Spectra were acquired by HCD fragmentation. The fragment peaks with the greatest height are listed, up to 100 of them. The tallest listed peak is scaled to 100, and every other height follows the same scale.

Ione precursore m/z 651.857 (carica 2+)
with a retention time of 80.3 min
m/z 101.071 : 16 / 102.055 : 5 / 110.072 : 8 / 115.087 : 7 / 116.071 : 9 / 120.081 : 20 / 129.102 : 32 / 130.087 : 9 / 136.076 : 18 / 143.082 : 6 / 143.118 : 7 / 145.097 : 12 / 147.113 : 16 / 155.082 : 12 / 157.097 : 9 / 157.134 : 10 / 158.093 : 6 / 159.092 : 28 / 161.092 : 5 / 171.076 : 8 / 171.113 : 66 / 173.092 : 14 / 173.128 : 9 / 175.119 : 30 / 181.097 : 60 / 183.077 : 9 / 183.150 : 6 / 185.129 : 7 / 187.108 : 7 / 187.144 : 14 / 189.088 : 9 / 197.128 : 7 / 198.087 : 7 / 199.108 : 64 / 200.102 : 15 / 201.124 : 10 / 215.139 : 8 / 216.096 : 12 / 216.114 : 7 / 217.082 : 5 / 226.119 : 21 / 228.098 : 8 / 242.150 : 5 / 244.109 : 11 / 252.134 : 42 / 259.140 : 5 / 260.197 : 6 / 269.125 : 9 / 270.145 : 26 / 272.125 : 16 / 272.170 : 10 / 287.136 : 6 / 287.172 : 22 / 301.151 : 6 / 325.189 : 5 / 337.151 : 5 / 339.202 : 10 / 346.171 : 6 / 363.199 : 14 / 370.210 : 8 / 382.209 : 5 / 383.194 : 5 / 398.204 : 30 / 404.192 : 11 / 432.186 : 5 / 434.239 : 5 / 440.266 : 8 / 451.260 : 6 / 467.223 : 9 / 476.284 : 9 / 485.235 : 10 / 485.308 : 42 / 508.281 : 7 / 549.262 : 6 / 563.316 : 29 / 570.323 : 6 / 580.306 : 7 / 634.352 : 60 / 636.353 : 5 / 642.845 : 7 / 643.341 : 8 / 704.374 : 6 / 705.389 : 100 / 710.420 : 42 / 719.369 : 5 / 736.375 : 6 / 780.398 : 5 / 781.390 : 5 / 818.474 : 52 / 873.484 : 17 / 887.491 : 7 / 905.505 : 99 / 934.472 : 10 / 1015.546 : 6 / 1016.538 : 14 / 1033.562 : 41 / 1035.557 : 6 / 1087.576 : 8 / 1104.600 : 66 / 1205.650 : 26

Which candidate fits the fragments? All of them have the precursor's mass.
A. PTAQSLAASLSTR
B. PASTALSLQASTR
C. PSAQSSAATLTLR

The answer is A.

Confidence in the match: 0.99
Peaks accounted for:
ion	m/z
immonium Q	101.071
internal AA-CO	115.087
internal AA	143.082
internal TA-CO	145.097
internal TA-H2O	155.082
internal LA-CO	157.134
y1-NH3	158.093
internal ST-CO	161.092
internal ST-H2O	171.076
a2	171.113
internal TA	173.092
internal SL-CO	173.128
y1	175.119
b2-H2O	181.097
internal LA	185.129
internal ST	189.088
internal QS-H2O	198.087
b2	199.108
internal AQ	200.102
internal SL	201.124
internal QS	216.096
a3	242.150
b3-H2O	252.134
y2-NH3	259.140
internal AQS-H2O	269.125
b3	270.145
internal AQS	287.136
internal TAQ	301.151
y3-NH3	346.171
y3	363.199
a4	370.210
b4	398.204
b5-H2O	467.223
y4	476.284
b5	485.235
y10-H2O^2+	508.281
y5	563.316
b6-H2O	580.306
y6	634.352
precursor-H2O^2+	642.845
precursor-NH3^2+	643.341
y7	705.389
y8	818.474
y9-H2O	887.491
y9	905.505
y10-H2O	1015.546
y10-NH3	1016.538
y10	1033.562
y11-NH3	1087.576
y11	1104.600
y12	1205.650